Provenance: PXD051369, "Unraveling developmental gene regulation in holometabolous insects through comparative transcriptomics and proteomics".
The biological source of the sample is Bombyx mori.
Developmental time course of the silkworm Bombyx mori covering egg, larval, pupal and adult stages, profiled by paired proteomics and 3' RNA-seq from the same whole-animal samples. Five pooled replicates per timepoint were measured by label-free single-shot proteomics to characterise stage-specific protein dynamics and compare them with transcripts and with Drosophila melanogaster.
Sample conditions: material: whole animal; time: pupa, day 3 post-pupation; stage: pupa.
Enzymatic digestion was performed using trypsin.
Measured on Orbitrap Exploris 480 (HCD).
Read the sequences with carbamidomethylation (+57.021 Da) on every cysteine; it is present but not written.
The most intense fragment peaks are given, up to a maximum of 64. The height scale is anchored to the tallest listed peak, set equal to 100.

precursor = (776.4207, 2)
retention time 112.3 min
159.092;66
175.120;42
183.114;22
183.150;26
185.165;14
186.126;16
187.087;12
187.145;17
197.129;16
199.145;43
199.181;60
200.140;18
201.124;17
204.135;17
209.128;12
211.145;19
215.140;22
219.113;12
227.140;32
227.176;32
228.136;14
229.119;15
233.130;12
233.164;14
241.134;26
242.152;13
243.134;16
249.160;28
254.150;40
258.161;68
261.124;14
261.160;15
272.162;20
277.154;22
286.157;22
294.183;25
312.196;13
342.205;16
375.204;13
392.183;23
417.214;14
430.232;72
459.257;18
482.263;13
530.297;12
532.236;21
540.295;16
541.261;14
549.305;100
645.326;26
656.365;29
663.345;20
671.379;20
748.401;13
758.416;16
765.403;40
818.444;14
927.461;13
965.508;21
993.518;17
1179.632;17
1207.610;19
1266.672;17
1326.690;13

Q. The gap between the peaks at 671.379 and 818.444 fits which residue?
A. It works out to 147.065, which fits phenylalanine (F) (residue mass 147.068).

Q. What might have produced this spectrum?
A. WVSTIFFLQPEGK
Probability correct: 0.90

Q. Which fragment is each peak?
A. 159.092 -> W immonium, 186.126 -> y(2)-H2O, 204.135 -> y(2), 258.161 -> a(2), 286.157 -> b(2), 430.232 -> y(4), 541.261 -> y(5)-NH3, 671.379 -> y(6), 818.444 -> y(7), 965.508 -> y(8), 1179.632 -> y(10), 1266.672 -> y(11)

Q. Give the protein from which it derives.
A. Apolipophorins (A0A8R2AHC4), residues 1721 to 1733 (not unique: other genes encoding it, 2).